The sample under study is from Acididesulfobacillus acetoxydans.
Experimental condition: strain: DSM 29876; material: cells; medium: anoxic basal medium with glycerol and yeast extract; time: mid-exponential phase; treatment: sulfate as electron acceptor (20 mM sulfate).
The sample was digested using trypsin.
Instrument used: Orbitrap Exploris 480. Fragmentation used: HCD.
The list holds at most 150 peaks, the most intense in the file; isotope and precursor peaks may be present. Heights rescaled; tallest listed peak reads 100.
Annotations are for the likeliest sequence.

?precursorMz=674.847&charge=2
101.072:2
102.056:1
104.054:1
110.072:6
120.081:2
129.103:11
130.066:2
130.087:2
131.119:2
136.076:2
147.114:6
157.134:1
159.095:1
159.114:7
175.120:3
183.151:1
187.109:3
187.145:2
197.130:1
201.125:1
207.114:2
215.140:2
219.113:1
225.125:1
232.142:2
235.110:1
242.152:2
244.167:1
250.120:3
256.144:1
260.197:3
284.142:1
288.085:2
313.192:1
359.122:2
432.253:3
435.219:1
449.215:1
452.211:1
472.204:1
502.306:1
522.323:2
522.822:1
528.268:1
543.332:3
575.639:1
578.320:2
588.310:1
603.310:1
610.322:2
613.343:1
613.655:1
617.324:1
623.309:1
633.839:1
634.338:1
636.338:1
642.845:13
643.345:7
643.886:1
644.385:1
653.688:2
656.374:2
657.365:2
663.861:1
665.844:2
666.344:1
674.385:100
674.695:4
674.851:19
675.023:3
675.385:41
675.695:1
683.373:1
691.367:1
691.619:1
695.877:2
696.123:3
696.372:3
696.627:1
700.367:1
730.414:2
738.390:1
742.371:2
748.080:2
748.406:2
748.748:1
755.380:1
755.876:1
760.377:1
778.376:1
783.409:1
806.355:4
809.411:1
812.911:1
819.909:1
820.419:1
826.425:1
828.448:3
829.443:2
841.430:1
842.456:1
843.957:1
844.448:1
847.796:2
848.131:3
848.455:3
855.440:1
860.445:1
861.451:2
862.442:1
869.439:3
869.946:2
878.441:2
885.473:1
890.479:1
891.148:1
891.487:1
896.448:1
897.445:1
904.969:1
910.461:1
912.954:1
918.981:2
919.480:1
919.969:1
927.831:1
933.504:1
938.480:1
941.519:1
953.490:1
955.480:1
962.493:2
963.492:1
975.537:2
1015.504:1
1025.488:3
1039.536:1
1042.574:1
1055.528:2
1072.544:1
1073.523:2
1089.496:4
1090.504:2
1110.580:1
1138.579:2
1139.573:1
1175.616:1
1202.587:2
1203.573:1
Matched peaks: {"102.056": "a1", "104.054": "imm M", "129.103": "y1-H2O", "130.087": "y1-NH3", "147.114": "y1", "159.095": "imm W", "215.140": "a2", "225.125": "b2-H2O", "260.197": "y2", "452.211": "b7++", "528.268": "b4", "543.332": "y4", "578.320": "y9-CH4SO++", "610.322": "y9++", "642.845": "parent-CH4SO++", "643.345": "parent-CH4SO++ isotope", "665.844": "parent-H2O++", "666.344": "parent-H2O++ isotope", "806.355": "b6", "1025.488": "b8-CH4SO", "1089.496": "b8", "1090.504": "b8 isotope", "1138.579": "b9-CH4SO", "1139.573": "b9-CH4SO isotope", "1202.587": "b9"}
Candidate: ELREM(+15.99)MPWLK, probability 60%; ELREMM(+15.99)PWLK, probability 40%
Too few site-determining ions to place the modification firmly.
Organism: Acididesulfobacillus acetoxydans
Neutral mass: 1347.679 Da